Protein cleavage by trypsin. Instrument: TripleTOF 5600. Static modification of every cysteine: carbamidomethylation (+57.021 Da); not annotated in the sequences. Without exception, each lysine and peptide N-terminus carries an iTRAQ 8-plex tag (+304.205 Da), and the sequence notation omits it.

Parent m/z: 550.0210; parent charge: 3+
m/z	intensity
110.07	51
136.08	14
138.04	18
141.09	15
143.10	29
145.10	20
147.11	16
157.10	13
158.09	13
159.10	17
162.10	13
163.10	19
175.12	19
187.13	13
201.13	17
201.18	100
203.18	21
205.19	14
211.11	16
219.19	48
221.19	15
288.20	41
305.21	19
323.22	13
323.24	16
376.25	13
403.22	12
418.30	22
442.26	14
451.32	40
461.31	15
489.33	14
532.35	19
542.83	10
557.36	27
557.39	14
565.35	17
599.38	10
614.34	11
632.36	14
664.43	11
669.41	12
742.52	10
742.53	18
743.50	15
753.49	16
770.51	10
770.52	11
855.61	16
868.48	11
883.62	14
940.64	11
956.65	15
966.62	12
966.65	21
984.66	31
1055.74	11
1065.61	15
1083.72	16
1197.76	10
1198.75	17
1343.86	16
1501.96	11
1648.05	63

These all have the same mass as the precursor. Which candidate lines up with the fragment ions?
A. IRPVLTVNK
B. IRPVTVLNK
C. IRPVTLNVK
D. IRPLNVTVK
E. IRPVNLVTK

Option A. Series b and y, matched ions: 11 for A, 8 for B, 8 for C, 5 for D and 6 for E.

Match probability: 0.99
Assigned peaks: 451.32 = y1+, 565.35 = y2+, 664.43 = y3+, 489.33 = y6++, 418.30 = b1+, 770.52 = b4+, 883.62 = b5+, 984.66 = b6+, 1083.72 = b7+, 1197.76 = b8+, 599.38 = b8++, 557.36 = b2-NH3+, 753.49 = b4-NH3+, 966.65 = b6-H2O+, 742.53 = a4+, 855.61 = a5+, 956.65 = a6+, 1055.74 = a7+, 305.21 = tag ion